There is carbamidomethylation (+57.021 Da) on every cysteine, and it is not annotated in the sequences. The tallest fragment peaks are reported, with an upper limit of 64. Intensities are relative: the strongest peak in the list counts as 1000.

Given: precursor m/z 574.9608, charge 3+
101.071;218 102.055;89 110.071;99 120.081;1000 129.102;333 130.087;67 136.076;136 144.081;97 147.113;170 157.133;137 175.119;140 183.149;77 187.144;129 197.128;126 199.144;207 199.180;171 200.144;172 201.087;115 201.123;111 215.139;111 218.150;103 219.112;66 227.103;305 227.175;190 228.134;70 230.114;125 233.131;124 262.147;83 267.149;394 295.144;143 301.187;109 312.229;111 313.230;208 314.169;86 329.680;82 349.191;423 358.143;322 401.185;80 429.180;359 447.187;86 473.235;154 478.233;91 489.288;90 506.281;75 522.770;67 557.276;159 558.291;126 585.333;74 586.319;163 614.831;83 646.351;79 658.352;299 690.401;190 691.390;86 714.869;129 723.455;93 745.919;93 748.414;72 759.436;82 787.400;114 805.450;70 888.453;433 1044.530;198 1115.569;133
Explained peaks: 175.119 (y(1)), 658.352 (y(5)), 329.680 (y(5)(2+)), 787.400 (y(6)), 1044.530 (y(9)), 522.770 (y(9)(2+)), 1115.569 (y(10)), 558.291 (y(10)(2+)), 614.831 (y(11)(2+)), 714.869 (y(13)(2+)), 295.144 (b(2)), 267.149 (a(2)), 228.134 (internal-AGV), 314.169 (internal-AEL), 102.055 (imm. E), 120.081 (imm. F)
Ranked matches:
1. FFAELAGVTEPEEKR	99%
PTMs: none; Mass error: -1.1 ppm; Matched intensity: 31%; Cleavages seen: 7 of 14; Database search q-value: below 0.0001

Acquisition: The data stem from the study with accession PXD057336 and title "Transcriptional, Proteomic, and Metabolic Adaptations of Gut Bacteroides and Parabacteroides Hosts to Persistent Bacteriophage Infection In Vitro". Enzyme: trypsin. Recorded with HCD fragmentation (instrument: Orbitrap Exploris 480).